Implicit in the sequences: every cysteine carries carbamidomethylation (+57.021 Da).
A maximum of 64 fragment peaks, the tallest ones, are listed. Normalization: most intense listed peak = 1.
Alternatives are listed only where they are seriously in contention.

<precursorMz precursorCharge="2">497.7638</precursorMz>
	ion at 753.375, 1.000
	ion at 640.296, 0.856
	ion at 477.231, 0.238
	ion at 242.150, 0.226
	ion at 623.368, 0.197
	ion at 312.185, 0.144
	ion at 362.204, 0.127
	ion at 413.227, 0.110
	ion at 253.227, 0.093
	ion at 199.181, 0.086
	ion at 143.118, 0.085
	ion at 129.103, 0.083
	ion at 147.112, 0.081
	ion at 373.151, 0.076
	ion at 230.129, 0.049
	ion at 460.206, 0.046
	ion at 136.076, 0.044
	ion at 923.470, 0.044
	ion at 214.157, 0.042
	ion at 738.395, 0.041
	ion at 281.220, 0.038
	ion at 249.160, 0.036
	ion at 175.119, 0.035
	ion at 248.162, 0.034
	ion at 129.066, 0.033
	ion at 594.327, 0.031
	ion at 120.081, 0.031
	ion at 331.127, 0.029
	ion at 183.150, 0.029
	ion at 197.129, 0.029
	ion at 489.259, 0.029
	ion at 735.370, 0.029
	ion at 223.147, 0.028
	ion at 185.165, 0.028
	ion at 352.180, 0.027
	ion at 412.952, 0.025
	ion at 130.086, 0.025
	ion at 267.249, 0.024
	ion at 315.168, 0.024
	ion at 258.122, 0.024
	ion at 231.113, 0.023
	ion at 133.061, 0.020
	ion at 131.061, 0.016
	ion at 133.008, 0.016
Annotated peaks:
m/z 147.112: y1
m/z 248.162: y2
m/z 362.204: y3
m/z 477.231: y4
m/z 640.296: y5
m/z 753.375: y6
m/z 923.470: y8
m/z 129.066: b2
m/z 242.150: b3
m/z 129.103: y1-H2O
m/z 130.086: y1-NH3
m/z 460.206: y4-NH3
m/z 735.370: y6-H2O
m/z 214.157: a3
m/z 489.259: precursor-NH3^2
m/z 331.127: internal DNT
m/z 136.076: immonium Y
Candidate: AGILYDNTK (99%)
Mods: none
Mass error: -0.1 ppm
Share of listed intensity explained: 68%
Bonds covered: 8 of 8
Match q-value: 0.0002
Protein match: Transmembrane protein 214 (LOC113502830, A0A7E5WJ62)
Stretches of unproven order: none

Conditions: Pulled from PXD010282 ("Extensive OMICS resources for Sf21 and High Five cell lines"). Organisms in this study: Spodoptera frugiperda and Trichoplusia ni. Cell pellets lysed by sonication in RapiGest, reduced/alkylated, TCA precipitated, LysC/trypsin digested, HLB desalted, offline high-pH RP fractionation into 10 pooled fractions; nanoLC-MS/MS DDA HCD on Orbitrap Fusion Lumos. Recorded for this sample: strain: High Five; material: cells; extract: tryptic peptides, high pH reversed-phase prefractionated; method: MaxQuant Andromeda peak list, HCD FTMS. The proteins underwent trypsin digestion. These are deconvoluted peaks, so an ion of higher charge, the precursor included, can appear at its 1+ m/z.